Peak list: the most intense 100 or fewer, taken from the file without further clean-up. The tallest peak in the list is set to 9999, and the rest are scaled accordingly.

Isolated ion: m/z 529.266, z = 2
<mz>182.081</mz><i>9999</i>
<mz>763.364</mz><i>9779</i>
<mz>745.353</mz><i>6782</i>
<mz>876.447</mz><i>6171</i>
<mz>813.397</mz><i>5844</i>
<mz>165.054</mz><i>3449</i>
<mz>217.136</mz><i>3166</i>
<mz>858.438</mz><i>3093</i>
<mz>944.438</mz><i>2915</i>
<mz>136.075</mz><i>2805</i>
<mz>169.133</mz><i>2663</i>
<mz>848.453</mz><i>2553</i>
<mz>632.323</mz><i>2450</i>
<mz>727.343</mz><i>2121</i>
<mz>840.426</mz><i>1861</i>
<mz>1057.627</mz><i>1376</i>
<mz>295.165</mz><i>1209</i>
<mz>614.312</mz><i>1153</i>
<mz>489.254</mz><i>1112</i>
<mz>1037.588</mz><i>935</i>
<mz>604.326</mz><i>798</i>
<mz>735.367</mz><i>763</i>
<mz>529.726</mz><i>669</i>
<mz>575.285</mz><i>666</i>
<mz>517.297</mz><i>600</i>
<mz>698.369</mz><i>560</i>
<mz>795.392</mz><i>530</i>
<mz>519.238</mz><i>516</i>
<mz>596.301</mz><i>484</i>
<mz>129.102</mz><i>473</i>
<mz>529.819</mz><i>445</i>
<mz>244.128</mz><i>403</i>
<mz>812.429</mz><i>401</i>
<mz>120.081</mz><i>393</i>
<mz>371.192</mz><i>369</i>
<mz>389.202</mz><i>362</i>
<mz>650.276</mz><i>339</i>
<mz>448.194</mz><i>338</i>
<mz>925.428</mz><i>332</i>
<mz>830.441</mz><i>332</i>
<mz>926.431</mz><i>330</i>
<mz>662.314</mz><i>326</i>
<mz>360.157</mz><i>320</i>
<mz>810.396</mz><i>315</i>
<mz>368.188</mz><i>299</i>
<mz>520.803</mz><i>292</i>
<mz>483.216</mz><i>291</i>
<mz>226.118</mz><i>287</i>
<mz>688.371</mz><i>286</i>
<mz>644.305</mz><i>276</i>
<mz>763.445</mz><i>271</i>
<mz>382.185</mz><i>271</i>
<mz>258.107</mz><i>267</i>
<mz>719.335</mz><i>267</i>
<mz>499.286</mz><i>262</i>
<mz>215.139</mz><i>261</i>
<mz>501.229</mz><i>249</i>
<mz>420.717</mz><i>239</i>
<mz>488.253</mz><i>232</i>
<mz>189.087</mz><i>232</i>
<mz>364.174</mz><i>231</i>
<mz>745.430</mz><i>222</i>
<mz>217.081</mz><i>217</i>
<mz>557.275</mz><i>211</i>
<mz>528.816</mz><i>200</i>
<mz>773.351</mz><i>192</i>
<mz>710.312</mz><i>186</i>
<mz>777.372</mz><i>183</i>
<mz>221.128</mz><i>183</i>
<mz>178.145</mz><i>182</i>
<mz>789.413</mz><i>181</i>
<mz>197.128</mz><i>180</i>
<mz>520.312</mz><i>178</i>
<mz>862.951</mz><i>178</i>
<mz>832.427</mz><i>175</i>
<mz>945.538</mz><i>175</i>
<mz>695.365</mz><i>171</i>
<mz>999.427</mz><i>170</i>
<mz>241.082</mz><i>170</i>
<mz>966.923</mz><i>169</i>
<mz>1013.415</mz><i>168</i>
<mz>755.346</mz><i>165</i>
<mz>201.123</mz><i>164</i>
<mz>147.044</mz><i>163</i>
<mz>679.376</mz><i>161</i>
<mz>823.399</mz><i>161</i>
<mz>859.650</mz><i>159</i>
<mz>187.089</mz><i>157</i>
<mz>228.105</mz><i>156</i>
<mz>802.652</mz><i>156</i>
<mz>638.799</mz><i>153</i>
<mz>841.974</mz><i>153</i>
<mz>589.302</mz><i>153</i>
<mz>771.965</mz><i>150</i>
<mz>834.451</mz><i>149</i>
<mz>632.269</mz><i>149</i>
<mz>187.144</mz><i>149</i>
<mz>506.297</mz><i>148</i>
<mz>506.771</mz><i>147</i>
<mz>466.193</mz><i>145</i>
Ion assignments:
182.081 y1
295.165 y2
698.369 y6
813.397 y7
944.438 y8
360.157 b3
488.253 b4
575.285 b5
662.314 b6
763.364 b7
382.185 b7 2+
876.447 b8
795.392 y7-H2O
557.275 b5-H2O
644.305 b6-H2O
745.353 b7-H2O
858.438 b8-H2O
217.136 a2
735.367 a7
848.453 a8
187.144 int. TI-CO
189.087 int. ST
197.128 int. TI-H2O
215.139 int. TI
244.128 int. DK
389.202 int. SSTI
136.075 imm(Y)
Likeliest peptide: LMDKSSTIY (99%)
PTMs: none
Elemental formula: C46H76N10O16S
Calculated monoisotopic mass: 1056.5161 Da
Bonds covered: 8 of 8
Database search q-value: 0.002
Protein match: Kinesin-like protein KIF14 (KIF14, Q15058)
Location: 1222-1230

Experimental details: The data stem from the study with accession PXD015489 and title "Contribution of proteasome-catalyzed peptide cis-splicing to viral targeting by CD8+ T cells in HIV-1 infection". The sample material stems from Homo sapiens. Conditions of this sample: strain: C8166; material: T cell line cells; treatment: HIV-1 IIIB infection; extract: HLA class I-bound peptides (W6/32 immunoprecipitation). Undigested sample; no protease applied. Instrument used: Orbitrap Fusion Lumos.